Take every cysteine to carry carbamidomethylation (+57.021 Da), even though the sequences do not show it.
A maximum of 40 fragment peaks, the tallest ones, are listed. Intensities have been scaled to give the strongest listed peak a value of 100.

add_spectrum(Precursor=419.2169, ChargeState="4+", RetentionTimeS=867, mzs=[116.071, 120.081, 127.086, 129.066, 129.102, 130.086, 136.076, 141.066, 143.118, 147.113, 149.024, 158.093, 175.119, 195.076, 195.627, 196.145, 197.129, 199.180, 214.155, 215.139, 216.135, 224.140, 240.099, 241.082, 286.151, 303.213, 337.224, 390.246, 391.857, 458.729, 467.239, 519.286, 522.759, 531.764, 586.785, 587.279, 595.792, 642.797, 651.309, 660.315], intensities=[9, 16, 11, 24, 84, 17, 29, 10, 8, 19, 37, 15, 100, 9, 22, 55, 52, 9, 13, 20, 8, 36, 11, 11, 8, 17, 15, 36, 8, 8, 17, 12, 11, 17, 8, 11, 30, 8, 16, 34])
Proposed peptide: QLLEQEREEESKR
Estimated probability: 99%
Competing matches: none found
PTMs: none
Elemental formula: C68H116N22O27
Theoretical neutral mass: 1672.8380 Da
Precursor mass error: +0.3 ppm
Explained intensity: 50%
Cleavages seen: 8 of 12
Matched peaks:
- 158.093: y1-NH3
- 175.119: y1
- 195.627: y3 2+
- 214.155: a2
- 216.135: internal SK
- 224.140: b2-H2O
- 286.151: internal ER
- 303.213: y2
- 337.224: b3-H2O
- 390.246: y3
- 458.729: y7-NH3 2+
- 467.239: y7 2+
- 519.286: y4
- 522.759: y8-H2O 2+
- 531.764: y8 2+
- 586.785: y9-H2O 2+
- 587.279: y9-NH3 2+
- 595.792: y9 2+
- 642.797: b10 2+
- 651.309: y10-H2O 2+
- 660.315: y10 2+

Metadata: Enzyme: trypsin. Fragmentation = HCD.